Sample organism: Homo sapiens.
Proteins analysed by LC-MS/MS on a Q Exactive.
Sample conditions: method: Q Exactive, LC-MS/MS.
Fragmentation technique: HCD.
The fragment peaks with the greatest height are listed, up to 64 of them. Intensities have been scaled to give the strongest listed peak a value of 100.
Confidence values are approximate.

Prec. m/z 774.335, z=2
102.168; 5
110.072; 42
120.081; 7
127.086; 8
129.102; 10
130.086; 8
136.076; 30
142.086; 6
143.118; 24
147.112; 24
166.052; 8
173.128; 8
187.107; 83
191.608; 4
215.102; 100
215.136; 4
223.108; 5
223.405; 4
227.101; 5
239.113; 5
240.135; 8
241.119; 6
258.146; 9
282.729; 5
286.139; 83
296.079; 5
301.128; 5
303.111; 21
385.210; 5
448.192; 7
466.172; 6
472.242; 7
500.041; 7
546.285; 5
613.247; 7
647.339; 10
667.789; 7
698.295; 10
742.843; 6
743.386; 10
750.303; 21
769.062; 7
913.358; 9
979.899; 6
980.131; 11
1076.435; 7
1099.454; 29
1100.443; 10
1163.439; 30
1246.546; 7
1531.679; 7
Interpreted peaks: 215.10 is b2, 286.14 is b3, 187.11 is a2, 110.07 is imm H, 136.08 is imm Y, 1163.44 is y8, 1099.45 is y8-64, 303.11 is y2, 750.30 is y5, 913.36 is y6, 258.15 is a3, 166.05 is y1, 120.08 is imm F, 613.25 is y4, 1076.44 is y7, 472.24 is b5, 466.17 is y3, 385.21 is b4, 239.11 is y2-64, 301.13 is internal-YH
Candidate: DVAVSYYHFYHM(ox)
Confidence in the match: very high
Not ruled out: -
Mods: oxidation on M12
Intensity explained: 67%
Cleavages seen: 10 of 11
Precursor neutral mass: 1546.655 Da